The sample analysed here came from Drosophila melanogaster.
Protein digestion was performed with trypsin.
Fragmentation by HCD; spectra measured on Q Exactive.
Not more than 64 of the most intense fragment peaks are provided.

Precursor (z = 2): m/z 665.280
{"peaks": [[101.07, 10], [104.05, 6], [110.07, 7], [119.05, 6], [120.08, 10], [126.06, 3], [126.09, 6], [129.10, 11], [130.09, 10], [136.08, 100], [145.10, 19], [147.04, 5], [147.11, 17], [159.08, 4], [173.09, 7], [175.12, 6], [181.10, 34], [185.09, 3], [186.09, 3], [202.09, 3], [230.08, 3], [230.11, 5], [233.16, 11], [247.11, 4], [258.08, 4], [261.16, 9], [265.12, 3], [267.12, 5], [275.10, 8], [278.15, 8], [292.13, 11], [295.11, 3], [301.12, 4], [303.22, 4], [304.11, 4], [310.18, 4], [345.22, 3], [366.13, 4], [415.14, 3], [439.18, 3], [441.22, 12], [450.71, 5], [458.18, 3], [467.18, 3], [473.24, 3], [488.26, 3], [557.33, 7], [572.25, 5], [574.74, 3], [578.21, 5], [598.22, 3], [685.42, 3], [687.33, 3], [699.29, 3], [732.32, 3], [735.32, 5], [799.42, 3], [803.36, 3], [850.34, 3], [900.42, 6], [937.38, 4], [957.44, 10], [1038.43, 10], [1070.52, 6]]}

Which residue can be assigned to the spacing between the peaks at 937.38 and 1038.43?
The step is 101.05; threonine (T) has residue mass 101.05 and matches it.

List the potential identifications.
YQTSDYMYMK
Reliability: secure

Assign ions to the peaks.
101.07,imm(Q)
104.05,imm(M)
129.10,y1-H2O
130.09,y1-NH3
136.08,imm(Y)
147.11,y1
230.11,int(QT)
267.12,int(YM-CO)
275.10,b2-NH3
278.15,y2
292.13,b2
295.11,int(YM)
304.11,int(TSD)
366.13,int(SDY)
441.22,y3
458.18,int(YMY)
467.18,int(TSDY)
574.74,y9-H2O++
578.21,b5-NH3
735.32,y5
850.34,y6
937.38,y7
1038.43,y8

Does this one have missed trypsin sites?
Count: 0.

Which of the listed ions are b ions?
b2.